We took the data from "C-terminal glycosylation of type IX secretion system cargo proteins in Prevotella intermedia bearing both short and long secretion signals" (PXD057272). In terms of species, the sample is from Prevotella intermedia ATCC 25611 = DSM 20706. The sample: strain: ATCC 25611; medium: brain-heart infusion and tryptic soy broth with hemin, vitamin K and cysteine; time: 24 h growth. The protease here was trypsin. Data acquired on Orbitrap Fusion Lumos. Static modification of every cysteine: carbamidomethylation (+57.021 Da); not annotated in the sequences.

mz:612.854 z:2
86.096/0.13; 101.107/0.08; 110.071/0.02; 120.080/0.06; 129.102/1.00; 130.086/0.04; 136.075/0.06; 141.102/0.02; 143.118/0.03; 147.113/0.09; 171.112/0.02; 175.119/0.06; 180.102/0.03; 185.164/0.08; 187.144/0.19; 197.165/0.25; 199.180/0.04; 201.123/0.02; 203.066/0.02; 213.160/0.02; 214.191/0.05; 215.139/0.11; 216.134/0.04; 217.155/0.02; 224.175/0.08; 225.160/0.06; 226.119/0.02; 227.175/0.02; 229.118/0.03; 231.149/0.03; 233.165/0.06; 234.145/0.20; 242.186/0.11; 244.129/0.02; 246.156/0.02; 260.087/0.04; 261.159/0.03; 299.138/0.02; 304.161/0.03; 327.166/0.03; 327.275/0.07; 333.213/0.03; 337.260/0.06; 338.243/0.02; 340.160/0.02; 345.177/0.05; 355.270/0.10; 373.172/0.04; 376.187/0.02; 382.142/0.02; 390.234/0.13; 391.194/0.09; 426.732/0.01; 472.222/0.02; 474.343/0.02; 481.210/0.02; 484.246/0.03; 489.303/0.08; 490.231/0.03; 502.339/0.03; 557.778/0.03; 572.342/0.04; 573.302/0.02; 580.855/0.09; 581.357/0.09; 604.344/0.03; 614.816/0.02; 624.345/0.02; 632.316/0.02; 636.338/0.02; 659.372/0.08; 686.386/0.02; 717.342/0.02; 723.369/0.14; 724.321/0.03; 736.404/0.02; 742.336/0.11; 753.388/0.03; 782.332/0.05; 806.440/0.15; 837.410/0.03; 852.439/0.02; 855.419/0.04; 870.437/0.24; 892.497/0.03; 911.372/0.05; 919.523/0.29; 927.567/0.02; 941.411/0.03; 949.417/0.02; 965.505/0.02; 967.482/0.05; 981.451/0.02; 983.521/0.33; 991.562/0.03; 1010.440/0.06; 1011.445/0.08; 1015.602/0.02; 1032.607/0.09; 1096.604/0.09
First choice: KIIFSM[Oxidation]VGVSK - 99%
Modified residues: oxidation on M6
Calculated mass: 1223.6948 Da
Share of listed intensity explained: 65%
Species: Prevotella intermedia
Residues whose order the peaks leave open: none
Ions assigned:
m/z 86.096: imm L/I
m/z 101.107: a1
m/z 120.080: imm F
m/z 129.102: y1-H2O
m/z 130.086: y1-NH3
m/z 147.113: y1
m/z 214.191: a2
m/z 216.134: y2-H2O
m/z 224.175: b2-H2O
m/z 225.160: b2-NH3
m/z 226.119: int. GVS-H2O
m/z 234.145: y2
m/z 242.186: b2
m/z 244.129: int. GVS
m/z 327.275: a3
m/z 333.213: y3
m/z 337.260: b3-H2O
m/z 338.243: b3-NH3
m/z 355.270: b3
m/z 382.142: int. FSM[Oxidation]
m/z 390.234: y4
m/z 474.343: a4
m/z 481.210: int. FSM[Oxidation]V
m/z 489.303: y5
m/z 502.339: b4
m/z 572.342: b5-NH3
m/z 580.855: prec-CH4SO++
m/z 581.357: prec-CH4SO++ iso1
m/z 604.344: prec-NH3++
m/z 636.338: y6
m/z 659.372: y7-CH4SO
m/z 723.369: y7
m/z 736.404: b6
m/z 806.440: y8-CH4SO
m/z 870.437: y8
m/z 892.497: b8
m/z 919.523: y9-CH4SO
m/z 927.567: b9-CH4SO
m/z 965.505: y9-H2O
m/z 983.521: y9
m/z 991.562: b9
m/z 1032.607: y10-CH4SO
m/z 1096.604: y10